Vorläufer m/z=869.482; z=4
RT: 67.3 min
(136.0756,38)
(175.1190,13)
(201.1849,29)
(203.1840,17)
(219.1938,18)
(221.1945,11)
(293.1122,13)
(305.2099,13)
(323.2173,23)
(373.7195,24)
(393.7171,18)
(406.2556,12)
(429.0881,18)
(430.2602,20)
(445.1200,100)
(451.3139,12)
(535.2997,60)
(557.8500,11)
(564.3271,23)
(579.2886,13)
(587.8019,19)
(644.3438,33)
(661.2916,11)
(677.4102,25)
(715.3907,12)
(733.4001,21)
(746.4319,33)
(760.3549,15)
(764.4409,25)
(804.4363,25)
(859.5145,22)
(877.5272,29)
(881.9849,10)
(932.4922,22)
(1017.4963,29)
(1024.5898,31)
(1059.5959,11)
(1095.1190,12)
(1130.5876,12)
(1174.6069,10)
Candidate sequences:
1) (itraq8)-TEPTAQQNLALQLAEK(itraq8)LGSLVENNER [0.90]
Modified residues: an iTRAQ 8-plex tag on the N-terminus and an iTRAQ 8-plex tag on K16; Formula: C135[13C]14H252N42[15N]2O50; Matched intensity: 30%; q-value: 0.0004; Neutral mass: 3473.899 Da; Order not fixed by the main ion series: P3-T4, Q7-N8, L9-L13, A14-K16, G18-L20, E22-E25
Labelled peaks: 175.1190 (y1+) | 305.2099 (whole tag) | 406.2556 (b1+) | 535.2997 (b2+) | 661.2916 (y5+) | 715.3907 (b4-H2O+) | 733.4001 (b4+) | 760.3549 (y6+) | 804.4363 (b5+) | 881.9849 (y13++) | 932.4922 (b6+) | 1017.4963 (y9+) | 1130.5876 (y10+) | 1174.6069 (b8+)

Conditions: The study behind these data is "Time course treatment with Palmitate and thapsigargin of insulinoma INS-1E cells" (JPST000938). Sample: Rattus rattus. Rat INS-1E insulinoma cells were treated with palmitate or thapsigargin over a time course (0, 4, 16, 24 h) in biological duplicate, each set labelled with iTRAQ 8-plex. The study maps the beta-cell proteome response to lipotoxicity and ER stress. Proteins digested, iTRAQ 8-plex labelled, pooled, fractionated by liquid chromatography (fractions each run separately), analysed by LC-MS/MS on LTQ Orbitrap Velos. Recorded for this sample: material: INS-1E insulinoma cells; strain: INS-1E. The peptides result from digestion with trypsin. Precursors were fragmented using HCD; instrument: LTQ Orbitrap Velos.